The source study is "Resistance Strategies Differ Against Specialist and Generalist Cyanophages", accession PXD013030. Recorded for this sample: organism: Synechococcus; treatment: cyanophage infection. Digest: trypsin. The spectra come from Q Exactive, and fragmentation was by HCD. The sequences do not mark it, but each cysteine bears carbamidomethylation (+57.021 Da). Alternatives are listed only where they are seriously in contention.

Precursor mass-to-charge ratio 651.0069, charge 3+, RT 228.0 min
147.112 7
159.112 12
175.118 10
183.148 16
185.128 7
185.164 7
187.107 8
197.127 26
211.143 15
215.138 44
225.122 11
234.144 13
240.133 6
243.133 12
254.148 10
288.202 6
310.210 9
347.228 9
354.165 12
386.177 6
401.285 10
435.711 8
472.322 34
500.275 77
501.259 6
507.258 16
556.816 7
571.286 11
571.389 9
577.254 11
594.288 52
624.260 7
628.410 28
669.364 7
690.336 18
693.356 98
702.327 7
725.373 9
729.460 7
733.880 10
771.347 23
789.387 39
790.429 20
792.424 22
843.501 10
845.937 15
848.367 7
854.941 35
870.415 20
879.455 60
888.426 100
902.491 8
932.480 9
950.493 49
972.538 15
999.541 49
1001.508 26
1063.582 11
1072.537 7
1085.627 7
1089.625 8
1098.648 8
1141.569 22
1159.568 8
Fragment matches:
mz,ion
147.11,y1
159.11,internal SV-CO
185.13,internal IA
187.11,internal SV
197.13,internal TI-H2O
215.14,internal TI
234.14,y2
347.23,y3
386.18,b7-H2O^2
435.71,b8-H2O^2
501.26,b9^2
507.26,y4
571.29,b11-H2O^2
594.29,y5
693.36,y6
702.33,b6
771.35,b7-H2O
792.42,y7
845.94,y16-NH3^2
870.42,b8-H2O
879.46,y8
888.43,b8
932.48,y9-H2O
950.49,y9
1001.51,b9
1063.58,y10
1072.54,b10
1141.57,b11-H2O
1159.57,b11
Possible sequences:
1) KDTIDESVIASVVSCLSK (prob. 0.99)
Molecular formula: C82H143N21O31S
Calculated mass: 1949.9980 Da
Cleavages seen: 11 of 17
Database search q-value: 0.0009
Precursor neutral mass: 1949.999 Da
Stretches of unproven order: K1-E6, S7-V8
Looks chimeric with: EIELEDHIENTGVALIR (3+, m/z 651.01): y1 175.12, b2 243.13, y2 288.20, y3 401.29, y4 472.32, y5 571.39, y6 628.41, y7 729.46, y8 843.50, y9 972.54, y10 1085.63